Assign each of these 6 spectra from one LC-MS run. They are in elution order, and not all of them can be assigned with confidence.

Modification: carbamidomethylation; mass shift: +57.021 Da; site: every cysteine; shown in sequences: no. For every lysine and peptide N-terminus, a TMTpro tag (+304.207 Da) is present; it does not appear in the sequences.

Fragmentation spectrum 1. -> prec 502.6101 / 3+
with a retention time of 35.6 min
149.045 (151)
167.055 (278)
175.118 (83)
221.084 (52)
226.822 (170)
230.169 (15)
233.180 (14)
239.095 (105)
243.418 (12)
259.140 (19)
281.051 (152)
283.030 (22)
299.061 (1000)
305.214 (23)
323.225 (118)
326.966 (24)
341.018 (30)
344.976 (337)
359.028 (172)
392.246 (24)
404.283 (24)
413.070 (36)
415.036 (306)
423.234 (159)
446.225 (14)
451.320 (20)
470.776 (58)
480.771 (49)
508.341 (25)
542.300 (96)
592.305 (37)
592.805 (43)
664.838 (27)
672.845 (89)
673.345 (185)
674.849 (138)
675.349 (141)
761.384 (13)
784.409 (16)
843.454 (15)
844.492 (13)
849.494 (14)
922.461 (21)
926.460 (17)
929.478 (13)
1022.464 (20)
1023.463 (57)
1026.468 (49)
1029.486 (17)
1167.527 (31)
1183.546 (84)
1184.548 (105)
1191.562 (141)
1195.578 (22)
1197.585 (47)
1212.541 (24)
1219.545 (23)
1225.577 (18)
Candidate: none found

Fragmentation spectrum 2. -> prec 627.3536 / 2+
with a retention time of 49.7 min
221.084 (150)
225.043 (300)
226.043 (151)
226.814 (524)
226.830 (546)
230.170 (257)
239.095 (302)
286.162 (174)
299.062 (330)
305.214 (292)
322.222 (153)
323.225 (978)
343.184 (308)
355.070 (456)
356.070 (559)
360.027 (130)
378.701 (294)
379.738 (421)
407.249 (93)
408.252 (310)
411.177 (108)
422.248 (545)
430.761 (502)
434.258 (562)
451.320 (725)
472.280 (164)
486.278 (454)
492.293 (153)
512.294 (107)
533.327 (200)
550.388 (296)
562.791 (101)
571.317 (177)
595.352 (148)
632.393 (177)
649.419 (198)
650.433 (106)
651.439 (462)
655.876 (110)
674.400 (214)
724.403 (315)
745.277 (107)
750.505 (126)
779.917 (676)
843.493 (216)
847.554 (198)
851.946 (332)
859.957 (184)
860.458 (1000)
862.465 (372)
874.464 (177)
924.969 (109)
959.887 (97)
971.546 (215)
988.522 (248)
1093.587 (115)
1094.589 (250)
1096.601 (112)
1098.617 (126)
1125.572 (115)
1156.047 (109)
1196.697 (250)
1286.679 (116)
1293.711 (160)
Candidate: unidentified

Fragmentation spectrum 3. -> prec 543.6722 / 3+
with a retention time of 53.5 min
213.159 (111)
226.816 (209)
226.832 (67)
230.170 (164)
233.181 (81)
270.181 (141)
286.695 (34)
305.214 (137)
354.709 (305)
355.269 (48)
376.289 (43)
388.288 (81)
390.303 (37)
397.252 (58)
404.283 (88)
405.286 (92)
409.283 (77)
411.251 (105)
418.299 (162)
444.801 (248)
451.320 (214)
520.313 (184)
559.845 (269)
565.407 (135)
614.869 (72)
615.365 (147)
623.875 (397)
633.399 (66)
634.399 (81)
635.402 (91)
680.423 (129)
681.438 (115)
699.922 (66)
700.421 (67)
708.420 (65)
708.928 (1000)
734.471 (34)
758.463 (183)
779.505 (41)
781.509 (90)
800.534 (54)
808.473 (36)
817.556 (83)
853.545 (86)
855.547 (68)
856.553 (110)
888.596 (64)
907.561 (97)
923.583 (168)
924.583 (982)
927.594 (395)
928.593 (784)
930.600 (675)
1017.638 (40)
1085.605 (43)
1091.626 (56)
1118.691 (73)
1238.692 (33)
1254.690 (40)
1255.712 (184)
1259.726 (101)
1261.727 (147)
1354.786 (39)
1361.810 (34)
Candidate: unknown

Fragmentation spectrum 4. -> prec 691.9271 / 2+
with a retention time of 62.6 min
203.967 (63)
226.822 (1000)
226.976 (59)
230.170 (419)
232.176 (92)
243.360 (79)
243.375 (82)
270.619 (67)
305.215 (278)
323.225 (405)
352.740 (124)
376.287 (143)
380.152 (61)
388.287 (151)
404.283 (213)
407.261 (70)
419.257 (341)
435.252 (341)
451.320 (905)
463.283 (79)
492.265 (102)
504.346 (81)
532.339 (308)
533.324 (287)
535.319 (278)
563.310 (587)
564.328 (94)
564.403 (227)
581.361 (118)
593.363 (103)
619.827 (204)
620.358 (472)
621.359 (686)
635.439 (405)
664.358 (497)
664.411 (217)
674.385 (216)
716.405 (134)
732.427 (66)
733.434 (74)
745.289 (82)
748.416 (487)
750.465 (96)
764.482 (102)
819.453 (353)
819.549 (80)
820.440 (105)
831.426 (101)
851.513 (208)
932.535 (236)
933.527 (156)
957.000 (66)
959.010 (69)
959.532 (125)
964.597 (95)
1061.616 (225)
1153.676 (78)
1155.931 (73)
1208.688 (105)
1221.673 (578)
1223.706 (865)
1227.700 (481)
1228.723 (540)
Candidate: NLTDALK [95%]
PTMs: only the fixed ones; Elemental formula: C49[13C]14H109N11[15N]4O18; Mass error: -2.1 ppm; Share of listed intensity explained: 27%; Bond coverage: 6 of 6; Species: Bdellovibrio bacteriovorus
Matched peaks: y1 +K = 451.320, y2 +L = 564.403, y3 +A = 635.439, y4 +D = 750.465, y5 +T = 851.513, y6 +L = 964.597, b1 +N = 419.257, b2 +L = 532.339, b4 +TD = 748.416, b5 +A = 819.453, b6 +L = 932.535, y4-NH3 = 733.434, a2 = 504.346, tag ion = 305.215

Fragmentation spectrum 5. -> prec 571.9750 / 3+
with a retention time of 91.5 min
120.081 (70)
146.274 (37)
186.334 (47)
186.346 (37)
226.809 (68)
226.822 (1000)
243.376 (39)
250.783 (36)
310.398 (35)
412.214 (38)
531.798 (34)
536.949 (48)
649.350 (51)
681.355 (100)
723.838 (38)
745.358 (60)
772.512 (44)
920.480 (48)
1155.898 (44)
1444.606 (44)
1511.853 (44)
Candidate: unknown

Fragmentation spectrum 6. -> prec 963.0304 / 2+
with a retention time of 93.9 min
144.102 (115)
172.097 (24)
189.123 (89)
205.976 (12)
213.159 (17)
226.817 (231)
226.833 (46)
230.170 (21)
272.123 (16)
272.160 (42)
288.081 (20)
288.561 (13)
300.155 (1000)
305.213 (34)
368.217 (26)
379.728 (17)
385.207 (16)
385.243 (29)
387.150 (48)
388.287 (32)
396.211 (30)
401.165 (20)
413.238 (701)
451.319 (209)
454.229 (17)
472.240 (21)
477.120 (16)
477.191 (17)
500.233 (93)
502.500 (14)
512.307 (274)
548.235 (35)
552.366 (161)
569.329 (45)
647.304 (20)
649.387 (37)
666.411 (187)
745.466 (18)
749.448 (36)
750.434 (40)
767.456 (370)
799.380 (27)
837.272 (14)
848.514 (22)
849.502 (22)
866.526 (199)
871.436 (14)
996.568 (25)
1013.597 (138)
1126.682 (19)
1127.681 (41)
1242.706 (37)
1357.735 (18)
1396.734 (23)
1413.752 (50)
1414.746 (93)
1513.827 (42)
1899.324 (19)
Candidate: not identified

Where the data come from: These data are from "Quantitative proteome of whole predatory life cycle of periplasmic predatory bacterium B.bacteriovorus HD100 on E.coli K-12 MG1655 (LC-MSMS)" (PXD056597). The sample was taken from Bdellovibrio bacteriovorus HD100. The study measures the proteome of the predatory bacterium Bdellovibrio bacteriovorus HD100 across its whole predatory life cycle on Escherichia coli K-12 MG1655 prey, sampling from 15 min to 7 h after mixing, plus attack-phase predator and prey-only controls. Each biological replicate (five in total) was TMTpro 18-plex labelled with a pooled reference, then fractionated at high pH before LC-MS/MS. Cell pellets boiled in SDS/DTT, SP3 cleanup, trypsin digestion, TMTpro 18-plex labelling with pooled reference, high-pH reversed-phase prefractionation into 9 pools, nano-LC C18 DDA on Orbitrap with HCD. Peptides were produced with trypsin as the protease. MS instrument: Orbitrap Fusion Lumos.